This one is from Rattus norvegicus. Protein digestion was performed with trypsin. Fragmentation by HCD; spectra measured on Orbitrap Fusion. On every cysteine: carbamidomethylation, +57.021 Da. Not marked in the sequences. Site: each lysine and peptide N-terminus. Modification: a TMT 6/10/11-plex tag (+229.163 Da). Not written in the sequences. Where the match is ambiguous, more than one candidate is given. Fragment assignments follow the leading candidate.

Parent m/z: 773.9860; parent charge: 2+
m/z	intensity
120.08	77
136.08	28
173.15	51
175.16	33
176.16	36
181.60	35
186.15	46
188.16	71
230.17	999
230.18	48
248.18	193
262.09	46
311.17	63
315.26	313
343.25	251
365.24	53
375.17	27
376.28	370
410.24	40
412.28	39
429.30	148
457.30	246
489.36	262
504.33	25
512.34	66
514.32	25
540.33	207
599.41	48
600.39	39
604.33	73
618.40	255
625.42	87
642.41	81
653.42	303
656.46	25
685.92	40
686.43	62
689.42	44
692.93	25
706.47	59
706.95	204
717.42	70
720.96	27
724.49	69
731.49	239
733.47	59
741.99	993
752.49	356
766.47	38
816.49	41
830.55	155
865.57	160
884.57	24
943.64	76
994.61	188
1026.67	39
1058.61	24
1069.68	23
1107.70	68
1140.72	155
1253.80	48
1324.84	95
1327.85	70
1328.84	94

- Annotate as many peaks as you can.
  [(230.17, "cleaved tag"), (315.26, "a1"), (343.25, "b1"), (375.17, "NM[Oxidation]L internal"), (376.28, "y1"), (429.30, "a2"), (457.30, "b2"), (489.36, "y2"), (540.33, "b3-CH4SO"), (600.39, "y3-H2O"), (604.33, "b3"), (618.40, "y3"), (653.42, "b4-CH4SO"), (689.42, "a4"), (717.42, "b4"), (731.49, "y4"), (741.99, "p-CH4SO^2+"), (752.49, "b5-CH4SO"), (816.49, "b5"), (830.55, "y5"), (865.57, "b6-CH4SO"), (943.64, "y6"), (994.61, "b7-CH4SO"), (1026.67, "y7-CH4SO"), (1058.61, "b7"), (1107.70, "b8-CH4SO"), (1140.72, "y8-CH4SO")]

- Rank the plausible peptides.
  1. INM[Oxidation]LVIELK: 99%

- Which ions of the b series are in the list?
  b1, b2, b3, b4, b5 and b7.

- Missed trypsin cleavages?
  Zero missed sites.

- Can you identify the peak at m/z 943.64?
  The peak at m/z 943.64 is y6: the last 6 residues (LVIELK), charge 1+.